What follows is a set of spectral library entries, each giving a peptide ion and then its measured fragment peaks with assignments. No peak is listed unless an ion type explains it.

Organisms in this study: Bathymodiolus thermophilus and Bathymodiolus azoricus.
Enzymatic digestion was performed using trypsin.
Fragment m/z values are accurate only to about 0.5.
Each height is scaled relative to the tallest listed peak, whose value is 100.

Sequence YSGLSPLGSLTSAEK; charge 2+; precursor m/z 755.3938
290.2	7	b3-H2O
393.4	10	a4
421.4	5	b4
434.4	5	y4
480.2	5	a5
490.2	9	b5-H2O
501.7	7	y10^2
508.3	11	b5
535.3	6	y5
545.5	10	y11^2
621.5	7	y13-H2O^2
648.5	5	y6
674.0	5	y14^2
700.3	6	b7-H2O
735.4	5	y7
746.5	37	prec-H2O^2
792.4	15	y8
793.5	5	y8 iso1
1002.5	100	y10
1003.5	40	y10 iso1
1089.6	52	y11
1090.5	24	y11 iso1
1259.7	5	y13
Conf.: almost certain, 99%